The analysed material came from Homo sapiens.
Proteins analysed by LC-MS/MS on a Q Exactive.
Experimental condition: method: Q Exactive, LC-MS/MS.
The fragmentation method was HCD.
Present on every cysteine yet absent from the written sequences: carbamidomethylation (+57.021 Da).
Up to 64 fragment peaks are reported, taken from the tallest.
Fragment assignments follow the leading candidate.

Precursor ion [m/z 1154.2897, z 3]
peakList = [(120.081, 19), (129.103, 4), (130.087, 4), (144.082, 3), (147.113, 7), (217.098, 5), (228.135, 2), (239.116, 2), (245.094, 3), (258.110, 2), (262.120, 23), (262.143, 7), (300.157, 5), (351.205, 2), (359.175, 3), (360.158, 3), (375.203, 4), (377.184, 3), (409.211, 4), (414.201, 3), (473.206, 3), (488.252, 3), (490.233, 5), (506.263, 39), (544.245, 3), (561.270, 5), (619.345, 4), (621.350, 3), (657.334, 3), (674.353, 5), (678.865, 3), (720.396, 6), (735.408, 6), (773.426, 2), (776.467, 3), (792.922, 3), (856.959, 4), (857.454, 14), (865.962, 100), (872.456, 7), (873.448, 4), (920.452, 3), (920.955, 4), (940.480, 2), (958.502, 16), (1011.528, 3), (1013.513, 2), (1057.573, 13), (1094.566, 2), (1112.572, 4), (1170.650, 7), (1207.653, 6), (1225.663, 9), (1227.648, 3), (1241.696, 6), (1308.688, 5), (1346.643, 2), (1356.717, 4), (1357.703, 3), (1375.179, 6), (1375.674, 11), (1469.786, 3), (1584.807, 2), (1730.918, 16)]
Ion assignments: y1 +K (147.113) | y2 +D (262.143) | y3 +F (409.211) | y4 +P (506.263) | y5 +L (619.345) | y6 +T (720.396) | y7 +H (857.454) | y8 +T (958.502) | y9 +V (1057.573) | y10 +L (1170.650) | y11 +A (1241.696) | y11++ (621.350) | y12 +D (1356.717) | y12++ (678.865) | y13++ +L (735.408) | y15 +FN (1730.918) | y15++ (865.962) | y1-H2O (129.103) | y1-NH3 (130.087) | y4-H2O (488.252) | y15-H2O++ (856.959) | int. NL (228.135) | int. TH (239.116) | int. FN (262.120) | int. LDA (300.157) | int. PFD (360.158) | int. FNL (375.203) | int. NLDA (414.201) | int. FNLD (490.233) | imm. F (120.081)
Putative IDs: {"VDSIPKLVTDYKN[+0.9840]KKFNLDALVTHTLPFDK": "45%", "VDSIPKLVTDYKNKKFNLDALVTHTLPFDK via the M+1 peak": "25%", "VDSIPKLVTDYKNKKFN[+0.9840]LDALVTHTLPFDK": "15%"}
Taxon: Homo sapiens